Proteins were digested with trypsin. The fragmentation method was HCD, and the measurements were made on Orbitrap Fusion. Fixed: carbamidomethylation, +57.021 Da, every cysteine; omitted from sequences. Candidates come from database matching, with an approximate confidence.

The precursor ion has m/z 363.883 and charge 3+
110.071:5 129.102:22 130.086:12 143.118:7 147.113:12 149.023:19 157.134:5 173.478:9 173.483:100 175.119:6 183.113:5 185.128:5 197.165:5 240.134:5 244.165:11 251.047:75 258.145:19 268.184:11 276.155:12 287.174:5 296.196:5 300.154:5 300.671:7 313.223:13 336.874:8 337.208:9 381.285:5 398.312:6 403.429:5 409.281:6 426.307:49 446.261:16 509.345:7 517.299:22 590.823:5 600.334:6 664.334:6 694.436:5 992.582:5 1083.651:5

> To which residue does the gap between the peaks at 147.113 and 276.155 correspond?
gap=129.042; residue=glutamate (E); residue mass=129.043

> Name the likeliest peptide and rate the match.
KALIM[Oxidation]AGLEK - 99%

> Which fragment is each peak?
ion	m/z
b4	426.31
y5	517.30
y1-H2O	129.10
y2-H2O	258.15
y4	446.26
b3	313.22
y1	147.11
y2	276.16
y1-NH3	130.09
b5-CH4SO	509.35
y6-CH4SO	600.33
a4	398.31
b4-NH3	409.28
y6	664.33
b2-NH3	183.11
b3-NH3	296.20
b5++	287.17
int(GLE)	300.15

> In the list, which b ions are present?
b3, b4 and b5.

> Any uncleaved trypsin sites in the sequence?
Count: 1. Location: after K1.

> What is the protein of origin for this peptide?
3-oxoacyl-[acyl-carrier-protein] synthase (CHLRE_11g467723v5, A0A2K3D7U3), residues 117 to 126.